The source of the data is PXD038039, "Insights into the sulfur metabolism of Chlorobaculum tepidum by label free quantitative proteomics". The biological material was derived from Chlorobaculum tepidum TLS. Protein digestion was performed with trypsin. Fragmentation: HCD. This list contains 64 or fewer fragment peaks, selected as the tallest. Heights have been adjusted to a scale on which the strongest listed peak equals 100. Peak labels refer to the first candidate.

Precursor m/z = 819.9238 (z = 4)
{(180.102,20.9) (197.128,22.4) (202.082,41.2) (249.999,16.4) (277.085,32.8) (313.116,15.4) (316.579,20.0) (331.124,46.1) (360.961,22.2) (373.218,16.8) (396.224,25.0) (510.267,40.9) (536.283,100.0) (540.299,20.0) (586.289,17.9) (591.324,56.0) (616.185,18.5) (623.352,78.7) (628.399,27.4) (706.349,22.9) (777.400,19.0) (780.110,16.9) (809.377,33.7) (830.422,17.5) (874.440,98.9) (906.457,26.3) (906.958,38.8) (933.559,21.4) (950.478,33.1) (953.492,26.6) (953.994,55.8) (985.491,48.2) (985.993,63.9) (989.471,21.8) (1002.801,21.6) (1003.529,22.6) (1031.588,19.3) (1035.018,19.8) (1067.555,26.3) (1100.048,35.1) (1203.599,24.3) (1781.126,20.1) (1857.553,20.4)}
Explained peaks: 373.218 = y3 +PTR; 536.283 = y4 +Y; 809.377 = y7 +GTD; 906.457 = y16^2; 985.491 = y18^2 +AS; 1035.018 = y19^2 +V; 510.267 = b5; 623.352 = b6 +L; 953.492 = y18-CH4SO^2; 396.224 = int PANL; 586.289 = int PVIM(ox)E; 906.958 = y16^2 isotope; 953.994 = y18-CH4SO^2 isotope; 985.993 = y18^2 isotope
Possible identities:
#1 NPANLLPVIM(ox)EVASGVRPM(ox)LSVFGTDYPTR, probability 90%
Modifications: oxidation on M10 and oxidation on M19; Explained intensity: 43%; Bonds covered: 8 of 29; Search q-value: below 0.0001; Protein's organism: Chlorobaculum tepidum; Residues the ladder does not order: N1-L5, P7-E11, A13-S14, G15-F23, G24-D26, P28-R30
Further peaks fit a co-eluting peptide: NSEILEVLIDKTLDPADAPTFR, charge 3, m/z 819.77; its peaks: 202.082 = b2; 331.124 = b3; 591.324 = y5; 706.349 = y6; 874.440 = y8; 989.471 = y9; 1203.599 = y11